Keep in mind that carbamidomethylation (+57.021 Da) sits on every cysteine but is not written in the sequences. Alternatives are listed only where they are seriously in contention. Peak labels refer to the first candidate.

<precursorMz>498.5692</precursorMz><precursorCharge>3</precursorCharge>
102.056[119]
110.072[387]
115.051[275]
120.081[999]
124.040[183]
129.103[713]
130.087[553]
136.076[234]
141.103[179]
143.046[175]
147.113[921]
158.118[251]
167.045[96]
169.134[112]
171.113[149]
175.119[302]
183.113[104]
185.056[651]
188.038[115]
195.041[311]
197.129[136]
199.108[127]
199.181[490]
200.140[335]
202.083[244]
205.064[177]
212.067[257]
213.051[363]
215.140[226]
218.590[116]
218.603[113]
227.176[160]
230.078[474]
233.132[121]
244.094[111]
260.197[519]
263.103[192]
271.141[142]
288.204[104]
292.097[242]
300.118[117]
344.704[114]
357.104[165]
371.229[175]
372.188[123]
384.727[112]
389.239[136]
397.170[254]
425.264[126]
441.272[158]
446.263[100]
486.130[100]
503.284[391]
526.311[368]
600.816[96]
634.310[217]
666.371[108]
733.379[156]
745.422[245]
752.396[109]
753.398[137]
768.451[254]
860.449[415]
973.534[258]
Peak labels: 102.056 E immonium, 129.103 y1-H2O, 130.087 y1-NH3, 147.113 y1, 202.083 a2, 212.067 b2-H2O, 213.051 b2-NH3, 230.078 b2, 260.197 y2, 292.097 internal-SGM[Oxidation], 357.104 b4-NH3, 371.229 y3-H2O, 389.239 y3, 503.284 y4, 745.422 y5, 860.449 y6, 973.534 y7
Candidate: DNSGM[Oxidation]IDK[GG]NELK
Match probability: 0.99
Formula: C59H100N18O25S | Monoisotopic mass: 1492.6828 Da | Bonds covered: 8 of 11 | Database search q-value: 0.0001 | Protein match: Programmed cell death protein 6 (PDCD6, O75340) | Protein's organism: Homo sapiens | Measured neutral mass: 1492.686 Da | Order not shown by the fragments: D1-N2, S3-M5

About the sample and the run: Sample source (organism): Homo sapiens. Sample details: strain: U2OS; material: cells; treatment: MG132 (proteasome inhibitor); dose: 10 µM; time: 4 h; medium: DMEM with 10% fetal bovine serum; extract: diGly (K-ε-GG) antibody enrichment; fraction: pool P2. Enzyme used for proteolysis: trypsin. Acquired on Q Exactive with HCD.